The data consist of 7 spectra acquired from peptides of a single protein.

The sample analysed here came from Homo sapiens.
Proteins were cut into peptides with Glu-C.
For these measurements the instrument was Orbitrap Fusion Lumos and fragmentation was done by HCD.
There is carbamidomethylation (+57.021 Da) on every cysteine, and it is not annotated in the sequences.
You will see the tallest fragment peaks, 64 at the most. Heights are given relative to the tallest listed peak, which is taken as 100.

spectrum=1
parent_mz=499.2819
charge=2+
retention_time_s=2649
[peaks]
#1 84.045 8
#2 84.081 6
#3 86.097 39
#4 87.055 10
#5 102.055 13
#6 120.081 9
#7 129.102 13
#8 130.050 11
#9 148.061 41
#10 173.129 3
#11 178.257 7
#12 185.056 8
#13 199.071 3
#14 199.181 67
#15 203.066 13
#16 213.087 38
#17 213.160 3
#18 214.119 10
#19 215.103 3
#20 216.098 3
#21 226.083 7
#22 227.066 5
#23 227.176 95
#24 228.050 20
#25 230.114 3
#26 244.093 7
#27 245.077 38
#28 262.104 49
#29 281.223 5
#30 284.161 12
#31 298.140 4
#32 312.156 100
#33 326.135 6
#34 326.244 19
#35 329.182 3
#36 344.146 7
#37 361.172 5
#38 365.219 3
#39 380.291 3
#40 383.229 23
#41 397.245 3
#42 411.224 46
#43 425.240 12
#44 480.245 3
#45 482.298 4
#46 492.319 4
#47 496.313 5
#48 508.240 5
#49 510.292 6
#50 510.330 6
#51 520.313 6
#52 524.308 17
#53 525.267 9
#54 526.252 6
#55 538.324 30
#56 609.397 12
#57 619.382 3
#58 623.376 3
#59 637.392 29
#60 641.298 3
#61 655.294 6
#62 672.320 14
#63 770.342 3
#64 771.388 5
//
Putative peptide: LLVPDVVNE
Assignment confidence: very high
Close rivals: none in contention
Fragment ions: 84.045 immonium E-H2O, 86.097 immonium L/I, 87.055 immonium N, 102.055 immonium E, 130.050 y1-H2O, 148.061 y1, 199.181 a2, 213.087 internal PD, 213.160 internal LV, 214.119 internal VN, 215.103 internal DV, 227.176 b2, 244.093 y2-H2O, 245.077 y2-NH3, 262.104 y2, 312.156 internal VPD, 326.244 b3, 344.146 y3-NH3, 361.172 y3, 411.224 internal VPDV, 425.240 internal LVPD, 510.330 a5, 520.313 b5-H2O, 525.267 internal PDVVN, 538.324 b5, 609.397 a6, 619.382 b6-H2O, 637.392 b6, 655.294 y6-NH3, 672.320 y6, 771.388 y7

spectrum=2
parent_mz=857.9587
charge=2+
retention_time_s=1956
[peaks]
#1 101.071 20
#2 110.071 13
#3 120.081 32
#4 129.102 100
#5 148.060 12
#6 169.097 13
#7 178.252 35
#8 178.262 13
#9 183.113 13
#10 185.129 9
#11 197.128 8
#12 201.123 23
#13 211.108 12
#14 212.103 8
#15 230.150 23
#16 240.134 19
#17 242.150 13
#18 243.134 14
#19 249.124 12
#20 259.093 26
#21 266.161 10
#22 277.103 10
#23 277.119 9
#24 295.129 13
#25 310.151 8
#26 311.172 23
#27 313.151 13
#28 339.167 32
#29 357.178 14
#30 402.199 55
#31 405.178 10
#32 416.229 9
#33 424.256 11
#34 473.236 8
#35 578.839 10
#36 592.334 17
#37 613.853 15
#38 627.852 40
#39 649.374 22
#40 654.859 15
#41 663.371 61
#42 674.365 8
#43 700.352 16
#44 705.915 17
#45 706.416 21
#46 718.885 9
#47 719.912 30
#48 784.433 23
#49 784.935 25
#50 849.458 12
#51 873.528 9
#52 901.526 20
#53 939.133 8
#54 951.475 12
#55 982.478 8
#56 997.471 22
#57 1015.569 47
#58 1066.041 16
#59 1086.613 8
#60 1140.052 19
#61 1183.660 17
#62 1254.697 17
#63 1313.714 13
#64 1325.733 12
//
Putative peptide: FEQLRKVNPAAALEE
Assignment confidence: very high
Close rivals: none in contention
Fragment ions: 101.071 immonium Q, 120.081 immonium F, 148.060 y1, 240.134 internal PAA, 249.124 a2, 259.093 y2-H2O, 277.103 y2, 277.119 b2, 311.172 internal VNP, 405.178 b3, 424.256 internal PAAAL, 592.334 b10++, 627.852 b11++, 654.859 b12-NH3++, 663.371 b12++, 674.365 b5, 700.352 y7, 719.912 b13++, 784.433 b14++, 784.935 b14++ 13C, 873.528 a7, 901.526 b7, 1015.569 b8, 1183.660 b10, 1254.697 b11, 1325.733 b12

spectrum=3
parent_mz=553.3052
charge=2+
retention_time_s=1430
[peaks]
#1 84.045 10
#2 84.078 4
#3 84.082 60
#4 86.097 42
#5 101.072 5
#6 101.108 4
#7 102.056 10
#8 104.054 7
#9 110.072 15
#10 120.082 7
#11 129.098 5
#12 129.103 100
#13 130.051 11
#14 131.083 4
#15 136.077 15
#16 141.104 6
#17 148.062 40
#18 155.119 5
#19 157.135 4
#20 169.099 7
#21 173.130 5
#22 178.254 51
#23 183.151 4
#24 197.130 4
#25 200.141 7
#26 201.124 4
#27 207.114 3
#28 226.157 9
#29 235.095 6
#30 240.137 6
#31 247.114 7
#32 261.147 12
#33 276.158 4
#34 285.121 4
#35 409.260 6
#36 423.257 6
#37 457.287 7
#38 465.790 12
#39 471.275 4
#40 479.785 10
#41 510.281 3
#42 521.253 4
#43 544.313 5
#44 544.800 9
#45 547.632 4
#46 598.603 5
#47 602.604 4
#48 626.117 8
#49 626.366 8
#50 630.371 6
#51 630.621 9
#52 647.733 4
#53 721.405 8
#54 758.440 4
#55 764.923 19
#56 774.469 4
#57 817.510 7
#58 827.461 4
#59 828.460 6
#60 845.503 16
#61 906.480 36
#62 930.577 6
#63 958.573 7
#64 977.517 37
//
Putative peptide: KASLRAMSLE
Assignment confidence: very high
Close rivals: none in contention
Fragment ions: 84.045 immonium E-H2O, 84.082 immonium K-NH3, 86.097 immonium L/I, 101.108 a1, 102.056 immonium E, 104.054 immonium M, 130.051 y1-H2O, 148.062 y1, 200.141 b2, 261.147 y2, 471.275 b9-NH3++, 479.785 b9++, 544.800 p-NH3++, 758.440 b7, 827.461 b8-H2O, 906.480 y8, 977.517 y9

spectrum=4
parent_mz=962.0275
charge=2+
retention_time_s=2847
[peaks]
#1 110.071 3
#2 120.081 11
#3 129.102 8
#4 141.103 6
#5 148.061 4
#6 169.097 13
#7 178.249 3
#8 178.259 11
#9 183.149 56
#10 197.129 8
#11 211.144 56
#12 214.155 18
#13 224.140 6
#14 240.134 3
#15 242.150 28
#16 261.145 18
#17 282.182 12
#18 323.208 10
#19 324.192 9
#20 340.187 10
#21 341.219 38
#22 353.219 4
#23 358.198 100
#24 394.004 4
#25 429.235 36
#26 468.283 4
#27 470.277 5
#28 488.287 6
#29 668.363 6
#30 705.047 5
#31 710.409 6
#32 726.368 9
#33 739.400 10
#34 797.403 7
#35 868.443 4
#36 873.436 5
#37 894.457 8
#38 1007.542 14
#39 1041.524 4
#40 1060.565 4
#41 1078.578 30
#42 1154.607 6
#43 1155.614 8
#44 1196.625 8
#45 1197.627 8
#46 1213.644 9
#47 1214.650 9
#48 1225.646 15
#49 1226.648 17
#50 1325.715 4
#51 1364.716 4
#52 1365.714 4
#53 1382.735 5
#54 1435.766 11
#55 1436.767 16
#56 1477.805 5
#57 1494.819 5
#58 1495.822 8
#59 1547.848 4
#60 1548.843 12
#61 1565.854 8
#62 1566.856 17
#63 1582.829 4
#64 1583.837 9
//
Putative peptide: QLVFPLEKEEPAIAPIE
Assignment confidence: very high
Close rivals: none in contention
Fragment ions: 120.081 immonium F, 141.103 internal PA-CO, 148.061 y1, 169.097 internal PA, 183.149 internal PL-CO, 211.144 internal PL, 214.155 a2, 224.140 b2-H2O, 242.150 b2, 261.145 y2, 282.182 internal PAI, 323.208 b3-H2O, 324.192 b3-NH3, 340.187 y3-H2O, 341.219 b3, 353.219 internal PAIA, 358.198 y3, 429.235 y4, 468.283 internal PLEK, 470.277 b4-H2O, 488.287 b4, 710.409 y7, 726.368 internal PLEKEE, 739.400 b13-NH3++, 1078.578 y10-H2O, 1196.625 b10-NH3, 1197.627 b10-NH3 13C, 1213.644 b10, 1214.650 b10 13C, 1364.716 b12-NH3, 1365.714 b12-NH3 13C, 1435.766 y13, 1436.767 y13 13C, 1477.805 b13-NH3, 1494.819 b13, 1495.822 b13 13C, 1547.848 b14-H2O, 1548.843 b14-NH3, 1565.854 b14, 1582.829 y14

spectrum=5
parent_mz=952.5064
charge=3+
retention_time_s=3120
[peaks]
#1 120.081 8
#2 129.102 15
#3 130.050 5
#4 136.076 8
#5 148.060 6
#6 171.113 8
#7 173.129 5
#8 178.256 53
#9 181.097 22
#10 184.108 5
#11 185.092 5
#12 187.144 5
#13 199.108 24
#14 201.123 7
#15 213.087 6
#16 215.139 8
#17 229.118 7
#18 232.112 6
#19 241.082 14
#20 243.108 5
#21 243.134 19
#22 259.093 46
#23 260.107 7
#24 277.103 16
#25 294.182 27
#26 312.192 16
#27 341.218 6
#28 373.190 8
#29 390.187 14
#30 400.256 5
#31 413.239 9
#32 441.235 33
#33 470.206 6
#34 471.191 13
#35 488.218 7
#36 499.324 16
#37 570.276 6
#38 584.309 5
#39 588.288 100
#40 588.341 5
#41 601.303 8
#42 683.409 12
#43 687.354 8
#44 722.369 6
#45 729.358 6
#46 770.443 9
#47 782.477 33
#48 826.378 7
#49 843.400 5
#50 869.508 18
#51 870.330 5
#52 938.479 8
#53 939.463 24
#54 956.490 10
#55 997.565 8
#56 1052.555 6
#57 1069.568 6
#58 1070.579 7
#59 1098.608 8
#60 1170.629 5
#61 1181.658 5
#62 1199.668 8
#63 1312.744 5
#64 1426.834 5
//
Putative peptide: QMIDLQNLLTTQSPSVKSLAVPTIEE
Assignment confidence: very high
Close rivals: none in contention
Fragment ions: 130.050 y1-H2O, 148.060 y1, 171.113 internal AV, 173.129 internal SL-CO, 181.097 internal PT-H2O, 185.092 internal SP, 187.144 internal LT-CO, 199.108 internal PT, 201.123 internal SL, 215.139 internal LT, 229.118 internal ID, 232.112 a2, 243.108 internal QN, 243.134 internal IE, 259.093 y2-H2O, 260.107 b2, 277.103 y2, 294.182 internal PTI-H2O, 312.192 internal PTI, 341.218 internal NLL, 373.190 b3, 390.187 y3, 400.256 internal KSLA, 441.235 internal PTIE, 470.206 b4-H2O, 471.191 b4-NH3, 488.218 b4, 570.276 y5-H2O, 588.288 y5, 601.303 b5, 687.354 y6, 729.358 b6, 826.378 b7-NH3, 843.400 b7, 938.479 b8-H2O, 939.463 b8-NH3, 956.490 b8, 1052.555 b9-NH3, 1069.568 b9, 1070.579 b9 13C, 1170.629 b10

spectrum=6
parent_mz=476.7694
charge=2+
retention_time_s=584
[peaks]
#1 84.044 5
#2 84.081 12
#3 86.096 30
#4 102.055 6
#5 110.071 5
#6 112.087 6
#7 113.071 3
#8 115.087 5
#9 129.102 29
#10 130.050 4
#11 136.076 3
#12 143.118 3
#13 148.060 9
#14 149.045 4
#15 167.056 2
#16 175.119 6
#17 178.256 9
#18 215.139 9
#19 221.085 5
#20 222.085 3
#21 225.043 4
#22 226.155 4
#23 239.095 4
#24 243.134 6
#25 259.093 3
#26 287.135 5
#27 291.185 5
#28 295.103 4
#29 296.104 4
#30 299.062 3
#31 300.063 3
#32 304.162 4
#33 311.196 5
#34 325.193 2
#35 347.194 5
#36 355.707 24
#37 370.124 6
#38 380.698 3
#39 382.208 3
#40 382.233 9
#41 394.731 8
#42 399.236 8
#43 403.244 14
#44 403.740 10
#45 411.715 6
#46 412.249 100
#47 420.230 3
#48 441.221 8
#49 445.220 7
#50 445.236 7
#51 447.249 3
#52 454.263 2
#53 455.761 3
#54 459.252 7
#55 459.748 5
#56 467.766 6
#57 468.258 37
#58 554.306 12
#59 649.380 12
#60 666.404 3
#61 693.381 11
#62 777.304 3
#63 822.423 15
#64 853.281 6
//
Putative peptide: IERIHRE
Assignment confidence: very high
Close rivals: none in contention
Fragment ions: 84.044 immonium E-H2O, 86.096 immonium L/I, 102.055 immonium E, 110.071 immonium H, 112.087 immonium R-NH3, 130.050 y1-H2O, 148.060 y1, 215.139 a2, 243.134 b2, 287.135 y2-NH3, 304.162 y2, 325.193 b5++, 347.194 y5-NH3++, 355.707 y5++, 382.208 b3-NH3, 394.731 b6-NH3++, 399.236 b3, 403.244 b6++, 411.715 y6-NH3++, 420.230 y6++, 441.221 y3, 467.766 p-H2O++, 468.258 p-NH3++, 554.306 y4, 649.380 b5, 693.381 y5-NH3, 822.423 y6-NH3

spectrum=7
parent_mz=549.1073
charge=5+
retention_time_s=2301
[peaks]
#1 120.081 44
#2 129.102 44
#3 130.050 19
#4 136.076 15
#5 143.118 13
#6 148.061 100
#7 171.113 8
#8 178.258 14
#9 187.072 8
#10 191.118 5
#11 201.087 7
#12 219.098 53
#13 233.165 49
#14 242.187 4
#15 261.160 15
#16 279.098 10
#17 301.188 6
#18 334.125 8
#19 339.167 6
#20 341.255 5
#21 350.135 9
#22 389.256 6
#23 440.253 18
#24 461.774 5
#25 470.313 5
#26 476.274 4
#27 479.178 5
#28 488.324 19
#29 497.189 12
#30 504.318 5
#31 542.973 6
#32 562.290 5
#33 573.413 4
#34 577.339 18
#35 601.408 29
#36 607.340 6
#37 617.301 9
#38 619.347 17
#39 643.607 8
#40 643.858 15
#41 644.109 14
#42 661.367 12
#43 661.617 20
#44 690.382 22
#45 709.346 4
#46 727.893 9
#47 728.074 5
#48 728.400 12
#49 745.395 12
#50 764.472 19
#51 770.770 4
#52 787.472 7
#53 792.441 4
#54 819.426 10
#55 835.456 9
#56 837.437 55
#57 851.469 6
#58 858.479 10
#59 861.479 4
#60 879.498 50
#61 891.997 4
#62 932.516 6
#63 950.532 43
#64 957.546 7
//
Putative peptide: VAFNKTAQVLSKWDPVVLKNRQAE
Assignment confidence: very high
Close rivals: none in contention
Fragment ions: 120.081 immonium F, 130.050 y1-H2O, 143.118 a2, 148.061 y1, 171.113 b2, 201.087 y2-H2O, 219.098 y2, 301.188 internal KTA, 341.255 internal VLK, 577.339 y10++, 617.301 y5, 661.367 b6, 727.893 y12++, 728.074 y19+++, 728.400 y12++ 13C, 745.395 y6, 770.770 y20+++, 835.456 y14++, 858.479 y7, 891.997 y15++, 957.546 y8

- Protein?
  U3 small nucleolar RNA-associated protein 14 homolog A (UTP14A, Q9BVJ6).

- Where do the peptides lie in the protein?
  IERIHRE (125-131), VAFNKTAQVLSKWDPVVLKNRQAE (132-155), QLVFPLEKEEPAIAPIE (156-172), KASLRAMSLE (209-218), FEQLRKVNPAAALEE (268-282), LLVPDVVNE (356-364), QMIDLQNLLTTQSPSVKSLAVPTIEE (557-582).

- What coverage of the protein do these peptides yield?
  Coverage 14% (108/771 residues).